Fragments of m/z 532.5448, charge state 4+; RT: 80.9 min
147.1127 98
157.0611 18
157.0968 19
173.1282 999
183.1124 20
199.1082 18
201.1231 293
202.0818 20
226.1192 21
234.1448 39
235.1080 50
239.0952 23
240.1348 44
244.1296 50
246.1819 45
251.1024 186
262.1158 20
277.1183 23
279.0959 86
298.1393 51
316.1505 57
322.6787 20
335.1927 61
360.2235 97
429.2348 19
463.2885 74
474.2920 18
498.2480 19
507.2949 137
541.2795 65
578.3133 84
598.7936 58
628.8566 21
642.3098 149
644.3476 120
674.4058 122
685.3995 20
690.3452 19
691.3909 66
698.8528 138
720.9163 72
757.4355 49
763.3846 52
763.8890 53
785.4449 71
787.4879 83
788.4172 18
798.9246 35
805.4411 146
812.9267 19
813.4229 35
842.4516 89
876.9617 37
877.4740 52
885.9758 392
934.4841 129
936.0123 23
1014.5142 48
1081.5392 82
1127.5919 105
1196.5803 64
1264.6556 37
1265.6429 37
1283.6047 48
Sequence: LSGVSNEAIRETLIHFGGVK - almost certain, 99%
Elemental formula: C94H155N27O29
Theoretical neutral mass: 2126.1484 Da
Precursor error: +0.8 ppm
Matched intensity: 53%
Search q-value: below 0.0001
From protein: UDP-N-acetylmuramoylalanine--D-glutamate ligase (murD, Q8DVE3)
Protein positions: 292-311
Protein's organism: Streptococcus mutans
Observed mass: 2126.150 Da
Assignments:
147.1127 98 y1
157.0611 18 unassigned
157.0968 19 internal GV
173.1282 999 a2
183.1124 20 b2-H2O
199.1082 18 unassigned
201.1231 293 b2
202.0818 20 internal SN
226.1192 21 internal SGV-H2O
234.1448 39 unassigned
235.1080 50 unassigned
239.0952 23 unassigned
240.1348 44 b3-H2O
244.1296 50 internal SGV
246.1819 45 y2
251.1024 186 unassigned
262.1158 20 internal FGG
277.1183 23 unassigned
279.0959 86 unassigned
298.1393 51 unassigned
316.1505 57 unassigned
322.6787 20 y6++
335.1927 61 unassigned
360.2235 97 y4
429.2348 19 unassigned
463.2885 74 unassigned
474.2920 18 unassigned
498.2480 19 unassigned
507.2949 137 y5
541.2795 65 unassigned
578.3133 84 unassigned
598.7936 58 unassigned
628.8566 21 y11++
642.3098 149 unassigned
644.3476 120 y6
674.4058 122 unassigned
685.3995 20 y12++
690.3452 19 unassigned
691.3909 66 unassigned
698.8528 138 unassigned
720.9163 72 y13++
757.4355 49 y7
763.3846 52 unassigned
763.8890 53 unassigned
785.4449 71 y14++
787.4879 83 unassigned
788.4172 18 unassigned
798.9246 35 unassigned
805.4411 146 unassigned
812.9267 19 unassigned
813.4229 35 unassigned
842.4516 89 y15++
876.9617 37 y16-H2O++
877.4740 52 y16-NH3++
885.9758 392 y16++
934.4841 129 unassigned
936.0123 23 unassigned
1014.5142 48 unassigned
1081.5392 82 unassigned
1127.5919 105 unassigned
1196.5803 64 unassigned
1264.6556 37 unassigned
1265.6429 37 unassigned
1283.6047 48 unassigned
Likely co-fragmented peptide: SILSDFENLDKTSK, 3+, precursor 532.94. Ions: y2 234.1448, y3 335.1927, y4 463.2885, y5 578.3133, y7 805.4411, y8 934.4841, y10 1196.5803, y11 1283.6047

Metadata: organism=Streptococcus mutans serotype C. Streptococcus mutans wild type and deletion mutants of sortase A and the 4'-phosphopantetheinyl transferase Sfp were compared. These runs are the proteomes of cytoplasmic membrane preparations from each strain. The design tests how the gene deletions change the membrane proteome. The sample: material: cytoplasmic membrane; medium: Terleckyj defined medium; genotype: srtA deletion. For digestion, trypsin was used. The peptides were measured on Q Exactive HF.